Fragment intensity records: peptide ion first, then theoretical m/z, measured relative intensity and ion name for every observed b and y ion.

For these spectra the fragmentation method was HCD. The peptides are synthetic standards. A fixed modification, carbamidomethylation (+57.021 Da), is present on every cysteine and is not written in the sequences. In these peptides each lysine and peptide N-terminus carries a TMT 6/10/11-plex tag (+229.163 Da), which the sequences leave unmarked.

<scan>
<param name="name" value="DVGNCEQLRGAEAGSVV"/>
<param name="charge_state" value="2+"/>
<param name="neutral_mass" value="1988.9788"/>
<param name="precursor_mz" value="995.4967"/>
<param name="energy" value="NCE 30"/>
<peaks>
  <pt mz="345.197" intensity="100" ann="b1"/>
  <pt mz="887.423" intensity="80" ann="b15^2"/>
  <pt mz="779.878" intensity="66" ann="b12^2"/>
  <pt mz="936.957" intensity="59" ann="b16^2"/>
  <pt mz="444.266" intensity="35" ann="b2"/>
  <pt mz="651.327" intensity="25" ann="b9^2"/>
  <pt mz="815.396" intensity="23" ann="b13^2"/>
  <pt mz="843.907" intensity="23" ann="b14^2"/>
  <pt mz="904.403" intensity="23" ann="b6"/>
  <pt mz="1645.796" intensity="23" ann="y16"/>
  <pt mz="1546.728" intensity="22" ann="y15"/>
  <pt mz="1032.462" intensity="18" ann="b7"/>
  <pt mz="615.330" intensity="15" ann="b4"/>
  <pt mz="1086.590" intensity="15" ann="y11"/>
  <pt mz="501.287" intensity="13" ann="b3"/>
  <pt mz="1145.546" intensity="11" ann="b8"/>
  <pt mz="715.356" intensity="10" ann="b11^2"/>
  <pt mz="775.361" intensity="10" ann="b5"/>
  <pt mz="845.448" intensity="10" ann="y9"/>
  <pt mz="958.532" intensity="7" ann="y10"/>
  <pt mz="1375.663" intensity="7" ann="y13"/>
  <pt mz="679.838" intensity="6" ann="b10^2"/>
  <pt mz="1215.633" intensity="6" ann="y12"/>
  <pt mz="217.155" intensity="5" ann="y2"/>
  <pt mz="1489.706" intensity="5" ann="y14"/>
  <pt mz="1558.748" intensity="3" ann="b12"/>
  <pt mz="689.346" intensity="2" ann="y8"/>
  <pt mz="1301.647" intensity="2" ann="b9"/>
  <pt mz="1429.706" intensity="2" ann="b11"/>
  <pt mz="1629.785" intensity="2" ann="b13"/>
  <pt mz="118.086" intensity="1" ann="y1"/>
  <pt mz="304.187" intensity="1" ann="y3"/>
  <pt mz="432.245" intensity="1" ann="y5"/>
  <pt mz="561.288" intensity="1" ann="y6"/>
</peaks>
</scan>

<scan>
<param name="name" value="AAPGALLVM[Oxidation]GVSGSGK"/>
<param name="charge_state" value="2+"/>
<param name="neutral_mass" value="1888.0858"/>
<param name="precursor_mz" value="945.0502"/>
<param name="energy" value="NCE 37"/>
<peaks>
  <pt mz="372.244" intensity="100" ann="b2"/>
  <pt mz="301.207" intensity="78" ann="b1"/>
  <pt mz="710.440" intensity="47" ann="b6"/>
  <pt mz="664.383" intensity="44" ann="y5"/>
  <pt mz="823.524" intensity="40" ann="b7"/>
  <pt mz="597.356" intensity="39" ann="b5"/>
  <pt mz="820.473" intensity="37" ann="y7"/>
  <pt mz="577.351" intensity="29" ann="y4"/>
  <pt mz="433.297" intensity="23" ann="y2"/>
  <pt mz="922.592" intensity="22" ann="b8"/>
  <pt mz="376.276" intensity="19" ann="y1"/>
  <pt mz="520.329" intensity="12" ann="y3"/>
  <pt mz="526.319" intensity="12" ann="b4"/>
  <pt mz="763.451" intensity="9" ann="y6"/>
  <pt mz="967.508" intensity="7" ann="y8"/>
  <pt mz="469.297" intensity="4" ann="b3"/>
  <pt mz="1066.576" intensity="4" ann="y9"/>
  <pt mz="1517.856" intensity="3" ann="y14"/>
  <pt mz="1126.649" intensity="2" ann="b10"/>
  <pt mz="1179.661" intensity="2" ann="y10"/>
  <pt mz="759.432" intensity="1" ann="y14^2"/>
  <pt mz="1069.628" intensity="1" ann="b9"/>
  <pt mz="1225.718" intensity="1" ann="b11"/>
  <pt mz="1292.745" intensity="1" ann="y11"/>
</peaks>
</scan>

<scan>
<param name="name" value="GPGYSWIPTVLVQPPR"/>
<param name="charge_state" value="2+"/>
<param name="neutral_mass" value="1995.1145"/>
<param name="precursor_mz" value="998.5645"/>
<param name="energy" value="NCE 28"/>
<peaks>
  <pt mz="1006.604" intensity="100" ann="y9"/>
  <pt mz="990.525" intensity="96" ann="b7"/>
  <pt mz="369.224" intensity="45" ann="y3"/>
  <pt mz="287.192" intensity="40" ann="b1"/>
  <pt mz="604.329" intensity="30" ann="b4"/>
  <pt mz="877.441" intensity="28" ann="b6"/>
  <pt mz="691.361" intensity="24" ann="b5"/>
  <pt mz="1119.688" intensity="15" ann="y10"/>
  <pt mz="497.283" intensity="14" ann="y4"/>
  <pt mz="709.436" intensity="13" ann="y6"/>
  <pt mz="855.472" intensity="13" ann="y15^2"/>
  <pt mz="1305.768" intensity="11" ann="y11"/>
  <pt mz="441.266" intensity="9" ann="b3"/>
  <pt mz="1392.800" intensity="9" ann="y12"/>
  <pt mz="1627.905" intensity="6" ann="b13"/>
  <pt mz="175.119" intensity="5" ann="y1"/>
  <pt mz="596.352" intensity="5" ann="y5"/>
  <pt mz="1287.693" intensity="5" ann="b10"/>
  <pt mz="808.504" intensity="3" ann="y7"/>
  <pt mz="909.552" intensity="3" ann="y8"/>
  <pt mz="1499.846" intensity="3" ann="b12"/>
  <pt mz="272.172" intensity="2" ann="y2"/>
  <pt mz="384.244" intensity="2" ann="b2"/>
  <pt mz="1188.625" intensity="2" ann="b9"/>
  <pt mz="1709.937" intensity="2" ann="y15"/>
</peaks>
</scan>

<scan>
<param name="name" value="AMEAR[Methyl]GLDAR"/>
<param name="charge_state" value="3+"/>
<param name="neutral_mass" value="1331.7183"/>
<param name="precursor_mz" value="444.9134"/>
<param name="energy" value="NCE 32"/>
<peaks>
  <pt mz="386.725" intensity="100" ann="y7^2"/>
  <pt mz="544.292" intensity="100" ann="b8^2"/>
  <pt mz="246.156" intensity="95" ann="y2"/>
  <pt mz="561.290" intensity="36" ann="b3"/>
  <pt mz="531.289" intensity="15" ann="y5"/>
  <pt mz="432.248" intensity="12" ann="b2"/>
  <pt mz="175.119" intensity="9" ann="y1"/>
  <pt mz="301.207" intensity="9" ann="b1"/>
  <pt mz="361.183" intensity="6" ann="y3"/>
  <pt mz="401.726" intensity="6" ann="b5^2"/>
  <pt mz="474.267" intensity="6" ann="y4"/>
  <pt mz="579.811" intensity="5" ann="b9^2"/>
  <pt mz="516.766" intensity="4" ann="y9^2"/>
  <pt mz="632.328" intensity="4" ann="b4"/>
  <pt mz="351.206" intensity="2" ann="y6^2"/>
  <pt mz="430.237" intensity="2" ann="b6^2"/>
  <pt mz="451.246" intensity="2" ann="y8^2"/>
  <pt mz="486.779" intensity="2" ann="b7^2"/>
</peaks>
</scan>

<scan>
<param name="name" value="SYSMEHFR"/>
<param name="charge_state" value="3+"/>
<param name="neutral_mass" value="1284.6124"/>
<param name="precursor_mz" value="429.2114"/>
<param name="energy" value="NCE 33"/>
<peaks>
  <pt mz="567.298" intensity="100" ann="b3"/>
  <pt mz="459.246" intensity="77" ann="y3"/>
  <pt mz="588.289" intensity="57" ann="y4"/>
  <pt mz="322.187" intensity="55" ann="y2"/>
  <pt mz="480.266" intensity="50" ann="b2"/>
  <pt mz="230.127" intensity="49" ann="y3^2"/>
  <pt mz="175.119" intensity="37" ann="y1"/>
  <pt mz="698.338" intensity="27" ann="b4"/>
  <pt mz="317.202" intensity="25" ann="b1"/>
  <pt mz="827.381" intensity="17" ann="b5"/>
  <pt mz="719.329" intensity="14" ann="y5"/>
  <pt mz="482.723" intensity="7" ann="b6^2"/>
  <pt mz="806.361" intensity="6" ann="y6"/>
  <pt mz="294.648" intensity="4" ann="y4^2"/>
  <pt mz="360.168" intensity="4" ann="y5^2"/>
  <pt mz="403.684" intensity="4" ann="y6^2"/>
  <pt mz="969.425" intensity="2" ann="y7"/>
</peaks>
</scan>

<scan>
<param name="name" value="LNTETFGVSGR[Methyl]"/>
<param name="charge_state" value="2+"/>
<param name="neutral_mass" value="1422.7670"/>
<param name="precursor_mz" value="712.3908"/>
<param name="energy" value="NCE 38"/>
<peaks>
  <pt mz="343.254" intensity="100" ann="b1"/>
  <pt mz="189.135" intensity="81" ann="y1"/>
  <pt mz="992.525" intensity="58" ann="b7"/>
  <pt mz="687.387" intensity="54" ann="b4"/>
  <pt mz="1081.527" intensity="52" ann="y10"/>
  <pt mz="457.297" intensity="49" ann="b2"/>
  <pt mz="737.394" intensity="41" ann="y7"/>
  <pt mz="788.435" intensity="41" ann="b5"/>
  <pt mz="489.278" intensity="23" ann="y5"/>
  <pt mz="558.345" intensity="22" ann="b3"/>
  <pt mz="967.484" intensity="21" ann="y9"/>
  <pt mz="1091.593" intensity="20" ann="b8"/>
  <pt mz="636.346" intensity="19" ann="y6"/>
  <pt mz="333.188" intensity="18" ann="y3"/>
  <pt mz="866.437" intensity="17" ann="y8"/>
  <pt mz="935.504" intensity="16" ann="b6"/>
  <pt mz="246.156" intensity="13" ann="y2"/>
  <pt mz="1178.625" intensity="11" ann="b9"/>
  <pt mz="1235.647" intensity="9" ann="b10"/>
</peaks>
</scan>

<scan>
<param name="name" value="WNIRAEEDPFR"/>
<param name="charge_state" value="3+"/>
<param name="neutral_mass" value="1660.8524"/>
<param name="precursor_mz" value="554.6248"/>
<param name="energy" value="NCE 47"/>
<peaks>
  <pt mz="419.240" intensity="100" ann="y3"/>
  <pt mz="175.119" intensity="91" ann="y1"/>
  <pt mz="530.292" intensity="31" ann="b2"/>
  <pt mz="416.250" intensity="16" ann="b1"/>
  <pt mz="622.317" intensity="13" ann="b8^2"/>
  <pt mz="322.187" intensity="8" ann="y2"/>
  <pt mz="400.242" intensity="8" ann="b4^2"/>
  <pt mz="500.282" intensity="8" ann="b6^2"/>
  <pt mz="564.804" intensity="7" ann="b7^2"/>
  <pt mz="643.377" intensity="7" ann="b3"/>
  <pt mz="534.267" intensity="2" ann="y4"/>
  <pt mz="863.389" intensity="2" ann="y7"/>
  <pt mz="435.761" intensity="1" ann="b5^2"/>
  <pt mz="663.310" intensity="1" ann="y5"/>
</peaks>
</scan>

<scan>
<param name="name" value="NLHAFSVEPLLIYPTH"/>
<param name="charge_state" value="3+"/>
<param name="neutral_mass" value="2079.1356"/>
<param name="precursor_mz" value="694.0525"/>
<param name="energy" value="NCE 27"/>
<peaks>
  <pt mz="564.306" intensity="100" ann="b8^2"/>
  <pt mz="354.177" intensity="59" ann="y3"/>
  <pt mz="450.250" intensity="54" ann="b6^2"/>
  <pt mz="333.200" intensity="51" ann="b4^2"/>
  <pt mz="406.734" intensity="40" ann="b5^2"/>
  <pt mz="297.682" intensity="31" ann="b3^2"/>
  <pt mz="517.241" intensity="31" ann="y4"/>
  <pt mz="953.545" intensity="31" ann="y8"/>
  <pt mz="477.276" intensity="30" ann="y8^2"/>
  <pt mz="669.374" intensity="22" ann="b10^2"/>
  <pt mz="156.077" intensity="20" ann="y1"/>
  <pt mz="612.832" intensity="16" ann="b9^2"/>
  <pt mz="725.916" intensity="16" ann="b11^2"/>
  <pt mz="499.785" intensity="13" ann="b7^2"/>
  <pt mz="630.325" intensity="13" ann="y5"/>
  <pt mz="1127.605" intensity="13" ann="b8"/>
  <pt mz="594.356" intensity="10" ann="b3"/>
  <pt mz="743.409" intensity="10" ann="y6"/>
  <pt mz="665.393" intensity="8" ann="b4"/>
  <pt mz="457.297" intensity="7" ann="b2"/>
  <pt mz="1082.588" intensity="7" ann="y9"/>
  <pt mz="782.458" intensity="6" ann="b12^2"/>
  <pt mz="257.124" intensity="4" ann="y2"/>
  <pt mz="812.462" intensity="4" ann="b5"/>
  <pt mz="998.562" intensity="4" ann="b7"/>
  <pt mz="1268.688" intensity="4" ann="y11"/>
  <pt mz="856.493" intensity="3" ann="y7"/>
  <pt mz="899.494" intensity="3" ann="b6"/>
  <pt mz="1181.656" intensity="2" ann="y10"/>
  <pt mz="1415.757" intensity="2" ann="y12"/>
  <pt mz="344.213" intensity="1" ann="b1"/>
  <pt mz="541.798" intensity="1" ann="y9^2"/>
  <pt mz="863.990" intensity="1" ann="b13^2"/>
</peaks>
</scan>

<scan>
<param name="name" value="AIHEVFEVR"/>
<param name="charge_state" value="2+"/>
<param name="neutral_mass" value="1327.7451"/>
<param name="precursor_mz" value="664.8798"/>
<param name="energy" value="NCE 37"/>
<peaks>
  <pt mz="274.187" intensity="100" ann="y2"/>
  <pt mz="301.207" intensity="69" ann="b1"/>
  <pt mz="340.700" intensity="67" ann="b4^2"/>
  <pt mz="175.119" intensity="60" ann="y1"/>
  <pt mz="680.393" intensity="56" ann="b4"/>
  <pt mz="414.291" intensity="46" ann="b2"/>
  <pt mz="390.234" intensity="45" ann="b5^2"/>
  <pt mz="915.468" intensity="44" ann="y7"/>
  <pt mz="551.350" intensity="30" ann="b3"/>
  <pt mz="649.367" intensity="30" ann="y5"/>
  <pt mz="779.461" intensity="30" ann="b5"/>
  <pt mz="1055.572" intensity="28" ann="b7"/>
  <pt mz="1028.552" intensity="26" ann="y8"/>
  <pt mz="528.290" intensity="22" ann="b7^2"/>
  <pt mz="778.409" intensity="22" ann="y6"/>
  <pt mz="926.530" intensity="17" ann="b6"/>
  <pt mz="463.768" intensity="15" ann="b6^2"/>
  <pt mz="550.298" intensity="10" ann="y4"/>
  <pt mz="458.238" intensity="7" ann="y7^2"/>
  <pt mz="403.230" intensity="5" ann="y3"/>
  <pt mz="577.824" intensity="3" ann="b8^2"/>
  <pt mz="514.780" intensity="2" ann="y8^2"/>
</peaks>
</scan>

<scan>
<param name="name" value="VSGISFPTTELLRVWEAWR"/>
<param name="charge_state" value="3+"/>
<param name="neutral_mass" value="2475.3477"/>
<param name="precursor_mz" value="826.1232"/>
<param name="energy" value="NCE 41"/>
<peaks>
  <pt mz="175.119" intensity="100" ann="y1"/>
  <pt mz="673.408" intensity="79" ann="b5"/>
  <pt mz="473.292" intensity="70" ann="b3"/>
  <pt mz="586.376" intensity="53" ann="b4"/>
  <pt mz="329.239" intensity="49" ann="b1"/>
  <pt mz="432.235" intensity="44" ann="y3"/>
  <pt mz="820.477" intensity="40" ann="b6"/>
  <pt mz="416.271" intensity="24" ann="b2"/>
  <pt mz="747.357" intensity="18" ann="y5"/>
  <pt mz="846.426" intensity="18" ann="y6"/>
  <pt mz="361.198" intensity="13" ann="y2"/>
  <pt mz="561.278" intensity="9" ann="y4"/>
  <pt mz="614.851" intensity="6" ann="y9^2"/>
  <pt mz="1002.527" intensity="4" ann="y7"/>
  <pt mz="828.946" intensity="3" ann="y13^2"/>
  <pt mz="865.506" intensity="3" ann="b14^2"/>
  <pt mz="958.546" intensity="3" ann="b15^2"/>
  <pt mz="1018.577" intensity="3" ann="b8"/>
  <pt mz="1228.695" intensity="3" ann="y9"/>
  <pt mz="501.767" intensity="2" ann="y7^2"/>
  <pt mz="679.372" intensity="2" ann="y10^2"/>
  <pt mz="815.972" intensity="2" ann="b13^2"/>
  <pt mz="902.481" intensity="2" ann="y14^2"/>
  <pt mz="1023.067" intensity="2" ann="b16^2"/>
  <pt mz="1151.625" intensity="2" ann="b18^2"/>
  <pt mz="1248.667" intensity="2" ann="b10"/>
  <pt mz="1474.835" intensity="2" ann="b12"/>
  <pt mz="945.997" intensity="1" ann="y15^2"/>
  <pt mz="1458.785" intensity="1" ann="y11"/>
</peaks>
</scan>

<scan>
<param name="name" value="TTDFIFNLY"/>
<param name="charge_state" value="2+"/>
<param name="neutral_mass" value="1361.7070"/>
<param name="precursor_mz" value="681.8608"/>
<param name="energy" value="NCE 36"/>
<peaks>
  <pt mz="694.361" intensity="100" ann="b4"/>
  <pt mz="807.445" intensity="88" ann="b5"/>
  <pt mz="547.292" intensity="57" ann="b3"/>
  <pt mz="954.513" intensity="29" ann="b6"/>
  <pt mz="1068.556" intensity="23" ann="b7"/>
  <pt mz="182.081" intensity="5" ann="y1"/>
  <pt mz="295.165" intensity="5" ann="y2"/>
  <pt mz="331.218" intensity="2" ann="b1"/>
  <pt mz="432.266" intensity="2" ann="b2"/>
</peaks>
</scan>

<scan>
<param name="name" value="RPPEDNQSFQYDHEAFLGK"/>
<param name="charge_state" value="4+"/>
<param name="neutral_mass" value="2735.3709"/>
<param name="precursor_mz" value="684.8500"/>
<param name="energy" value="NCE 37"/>
<peaks>
  <pt mz="433.297" intensity="100" ann="y2"/>
  <pt mz="853.902" intensity="72" ann="b12^2"/>
  <pt mz="412.727" intensity="67" ann="b5^2"/>
  <pt mz="546.381" intensity="55" ann="y3"/>
  <pt mz="658.304" intensity="41" ann="b14^3"/>
  <pt mz="615.290" intensity="37" ann="b13^3"/>
  <pt mz="714.857" intensity="36" ann="b10^2"/>
  <pt mz="764.487" intensity="36" ann="y5"/>
  <pt mz="693.450" intensity="35" ann="y4"/>
  <pt mz="577.294" intensity="31" ann="b8^2"/>
  <pt mz="376.276" intensity="22" ann="y1"/>
  <pt mz="650.828" intensity="22" ann="b9^2"/>
  <pt mz="681.983" intensity="21" ann="b15^3"/>
  <pt mz="386.271" intensity="16" ann="b1"/>
  <pt mz="533.778" intensity="16" ann="b7^2"/>
  <pt mz="893.529" intensity="11" ann="y6"/>
  <pt mz="796.389" intensity="8" ann="b11^2"/>
  <pt mz="469.748" intensity="7" ann="b6^2"/>
  <pt mz="355.213" intensity="6" ann="b4^2"/>
  <pt mz="515.798" intensity="6" ann="y7^2"/>
  <pt mz="824.446" intensity="5" ann="b5"/>
  <pt mz="676.660" intensity="3" ann="y15^3"/>
  <pt mz="731.006" intensity="2" ann="b16^3"/>
  <pt mz="922.432" intensity="2" ann="b13^2"/>
  <pt mz="709.419" intensity="1" ann="b4"/>
  <pt mz="1030.588" intensity="1" ann="y7"/>
  <pt mz="1066.548" intensity="1" ann="b7"/>
</peaks>
</scan>

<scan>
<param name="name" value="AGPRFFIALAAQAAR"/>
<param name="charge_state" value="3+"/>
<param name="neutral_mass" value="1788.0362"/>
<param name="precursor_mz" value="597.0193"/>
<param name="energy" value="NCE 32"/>
<peaks>
  <pt mz="637.385" intensity="100" ann="b10^2"/>
  <pt mz="772.451" intensity="100" ann="b13^2"/>
  <pt mz="587.326" intensity="94" ann="y6"/>
  <pt mz="771.447" intensity="91" ann="y8"/>
  <pt mz="175.119" intensity="84" ann="y1"/>
  <pt mz="736.932" intensity="84" ann="b12^2"/>
  <pt mz="601.866" intensity="71" ann="b9^2"/>
  <pt mz="672.903" intensity="69" ann="b11^2"/>
  <pt mz="306.195" intensity="65" ann="b4^2"/>
  <pt mz="700.410" intensity="58" ann="y7"/>
  <pt mz="545.324" intensity="54" ann="b8^2"/>
  <pt mz="807.970" intensity="50" ann="b14^2"/>
  <pt mz="516.289" intensity="49" ann="y5"/>
  <pt mz="120.081" intensity="46" ann="imm(F)"/>
  <pt mz="1178.668" intensity="33" ann="y11"/>
  <pt mz="509.805" intensity="32" ann="b7^2"/>
  <pt mz="884.531" intensity="27" ann="y9"/>
  <pt mz="445.252" intensity="26" ann="y4"/>
  <pt mz="453.263" intensity="22" ann="b6^2"/>
  <pt mz="744.925" intensity="21" ann="y14^2"/>
  <pt mz="1031.600" intensity="20" ann="y10"/>
  <pt mz="317.193" intensity="12" ann="y3"/>
  <pt mz="301.207" intensity="11" ann="b1"/>
  <pt mz="716.415" intensity="11" ann="y13^2"/>
  <pt mz="379.729" intensity="10" ann="b5^2"/>
  <pt mz="1089.641" intensity="10" ann="b8"/>
  <pt mz="358.229" intensity="9" ann="b2"/>
  <pt mz="1018.604" intensity="5" ann="b7"/>
  <pt mz="1202.725" intensity="5" ann="b9"/>
  <pt mz="1344.799" intensity="5" ann="b11"/>
  <pt mz="258.648" intensity="4" ann="y5^2"/>
  <pt mz="350.709" intensity="4" ann="y7^2"/>
  <pt mz="246.156" intensity="3" ann="y2"/>
  <pt mz="294.167" intensity="3" ann="y6^2"/>
</peaks>
</scan>